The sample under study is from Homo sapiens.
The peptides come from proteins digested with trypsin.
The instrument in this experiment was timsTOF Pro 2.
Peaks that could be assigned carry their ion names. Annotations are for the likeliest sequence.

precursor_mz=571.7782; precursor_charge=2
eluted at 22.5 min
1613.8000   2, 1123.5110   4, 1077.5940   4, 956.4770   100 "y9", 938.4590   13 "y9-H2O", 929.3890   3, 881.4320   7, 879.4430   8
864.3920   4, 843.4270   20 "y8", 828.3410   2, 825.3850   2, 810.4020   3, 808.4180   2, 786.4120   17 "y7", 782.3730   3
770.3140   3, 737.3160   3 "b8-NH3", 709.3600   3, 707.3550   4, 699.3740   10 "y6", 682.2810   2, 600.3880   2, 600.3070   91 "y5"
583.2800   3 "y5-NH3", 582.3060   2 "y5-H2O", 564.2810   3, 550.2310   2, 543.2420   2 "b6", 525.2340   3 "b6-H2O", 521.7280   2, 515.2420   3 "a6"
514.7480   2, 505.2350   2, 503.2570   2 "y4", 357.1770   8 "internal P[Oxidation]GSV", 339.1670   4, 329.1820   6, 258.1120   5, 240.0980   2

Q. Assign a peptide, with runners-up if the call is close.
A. GEP[Oxidation]GSVPNVDR
Confidence: highly likely
Runners-up: nothing close

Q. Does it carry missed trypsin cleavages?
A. No missed cleavages.

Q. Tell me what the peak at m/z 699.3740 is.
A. m/z 699.3740 is labelled y6, which refers to the last 6 residues (VPNVDR), charge 1+.